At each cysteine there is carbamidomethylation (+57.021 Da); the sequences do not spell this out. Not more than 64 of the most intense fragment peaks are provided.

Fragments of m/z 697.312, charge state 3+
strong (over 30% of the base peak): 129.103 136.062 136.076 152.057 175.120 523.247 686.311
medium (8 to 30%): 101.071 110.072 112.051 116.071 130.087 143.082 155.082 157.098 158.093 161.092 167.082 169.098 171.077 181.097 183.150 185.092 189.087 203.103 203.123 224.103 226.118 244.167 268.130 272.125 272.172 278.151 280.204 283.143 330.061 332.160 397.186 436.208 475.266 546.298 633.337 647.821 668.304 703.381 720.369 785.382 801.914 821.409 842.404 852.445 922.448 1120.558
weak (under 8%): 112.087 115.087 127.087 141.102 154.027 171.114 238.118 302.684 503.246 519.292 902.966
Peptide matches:
1. TTT(+79.97)PPIQGSGGGNGVYSSSSR	low
2. TTTPPIQGS(+79.97)GGGNGVYSSSSR	very low
Source protein: Zinc finger PHD-type domain-containing protein (NCU06233, Q7SBS3)
Protein's organism: Neurospora crassa
Assignments under the best match:
* 101.07 = Q immonium
* 112.09 = R-NH3 immonium
* 136.08 = Y immonium
* 158.09 = y1-NH3
* 175.12 = y1
* 185.09 = b2-H2O
* 203.10 = b2
* 332.16 = y3-NH3
* 523.25 = y5
* 668.30 = y6-H2O
* 686.31 = y6
* 785.38 = y7
* 842.40 = y8

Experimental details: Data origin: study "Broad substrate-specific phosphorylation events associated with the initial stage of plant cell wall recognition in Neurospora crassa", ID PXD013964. Source species: Neurospora crassa. The digestion used trypsin. The instrument in this experiment was Q Exactive.